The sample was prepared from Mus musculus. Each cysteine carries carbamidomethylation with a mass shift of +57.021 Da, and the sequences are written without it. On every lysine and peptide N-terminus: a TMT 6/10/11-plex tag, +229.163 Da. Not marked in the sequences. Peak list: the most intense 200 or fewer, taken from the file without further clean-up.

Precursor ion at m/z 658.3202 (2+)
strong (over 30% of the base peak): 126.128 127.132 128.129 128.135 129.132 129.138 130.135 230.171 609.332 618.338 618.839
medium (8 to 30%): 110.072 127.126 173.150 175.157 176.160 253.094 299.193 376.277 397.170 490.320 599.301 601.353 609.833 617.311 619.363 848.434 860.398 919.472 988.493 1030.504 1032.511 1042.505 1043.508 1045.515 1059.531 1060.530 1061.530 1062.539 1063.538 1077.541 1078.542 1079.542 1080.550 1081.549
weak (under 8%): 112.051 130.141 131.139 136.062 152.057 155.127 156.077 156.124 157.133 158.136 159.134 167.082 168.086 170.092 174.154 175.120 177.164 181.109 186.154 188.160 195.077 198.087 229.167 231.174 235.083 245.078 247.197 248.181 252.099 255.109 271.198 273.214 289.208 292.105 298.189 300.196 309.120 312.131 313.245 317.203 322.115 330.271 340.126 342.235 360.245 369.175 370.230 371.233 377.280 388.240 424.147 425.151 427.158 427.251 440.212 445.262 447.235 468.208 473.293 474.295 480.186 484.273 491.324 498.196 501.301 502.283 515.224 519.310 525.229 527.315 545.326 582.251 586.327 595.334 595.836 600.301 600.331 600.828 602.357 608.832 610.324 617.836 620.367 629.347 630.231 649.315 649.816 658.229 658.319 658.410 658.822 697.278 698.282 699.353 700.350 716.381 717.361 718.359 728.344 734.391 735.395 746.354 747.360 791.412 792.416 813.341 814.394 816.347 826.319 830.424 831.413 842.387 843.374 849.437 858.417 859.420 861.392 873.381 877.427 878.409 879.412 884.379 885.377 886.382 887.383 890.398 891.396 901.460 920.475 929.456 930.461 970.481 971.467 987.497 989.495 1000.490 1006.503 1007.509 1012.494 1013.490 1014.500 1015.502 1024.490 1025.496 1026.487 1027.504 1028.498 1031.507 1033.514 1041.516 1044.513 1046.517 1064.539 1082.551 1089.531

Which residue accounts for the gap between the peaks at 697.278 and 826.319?
Difference 129.041, in line with glutamate (E) (residue mass 129.043).

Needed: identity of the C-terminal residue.
That is lysine (K).

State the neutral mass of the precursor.
Result 1314.626 Da; calc: (m/z − 1.00728) × 2.

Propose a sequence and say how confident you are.
1. S[Phospho]AGGDENK (prob. 99%)

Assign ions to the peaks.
[(126.128, "reporter"), (127.126, "reporter"), (127.132, "reporter"), (128.129, "reporter"), (128.135, "reporter"), (129.132, "reporter"), (129.138, "reporter"), (130.135, "reporter"), (130.141, "reporter"), (131.139, "reporter"), (230.171, "intact tag"), (231.174, "intact tag isotope"), (369.175, "a1"), (370.230, "b2-H3PO4"), (371.233, "b2-H3PO4 isotope"), (376.277, "y1"), (377.280, "y1 isotope"), (397.170, "b1"), (427.251, "b3-H3PO4"), (440.212, "a2"), (468.208, "b2"), (473.293, "y2-NH3"), (474.295, "y2-NH3 isotope"), (484.273, "b4-H3PO4"), (490.320, "y2"), (491.324, "y2 isotope"), (525.229, "b3"), (582.251, "b4"), (599.301, "b5-H3PO4"), (600.301, "b5-H3PO4 isotope"), (601.353, "y3-H2O"), (602.357, "y3-H2O isotope"), (609.332, "precursor-H3PO4^2+"), (609.833, "precursor-H3PO4^2+ isotope"), (610.324, "precursor-H3PO4^2+ 2nd isotope"), (619.363, "y3"), (620.367, "y3 isotope"), (649.315, "precursor-H2O^2+"), (649.816, "precursor-H2O^2+ isotope"), (658.319, "precursor^2+"), (658.822, "precursor^2+ isotope"), (697.278, "b5"), (698.282, "b5 isotope"), (716.381, "y4-H2O"), (717.361, "y4-NH3"), (728.344, "b6-H3PO4"), (734.391, "y4"), (735.395, "y4 isotope"), (791.412, "y5"), (792.416, "y5 isotope"), (826.319, "b6"), (830.424, "y6-H2O"), (831.413, "y6-NH3"), (842.387, "b7-H3PO4"), (848.434, "y6"), (849.437, "y6 isotope"), (901.460, "y7-H2O"), (919.472, "y7"), (920.475, "y7 isotope")]

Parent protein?
Signal recognition particle subunit SRP68 (Srp68, Q8BMA6), residues 31 to 38.

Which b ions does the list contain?
b1, b2, b3, b4, b5 and b6.

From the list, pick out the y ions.
y1, y2, y3, y4, y5, y6 and y7.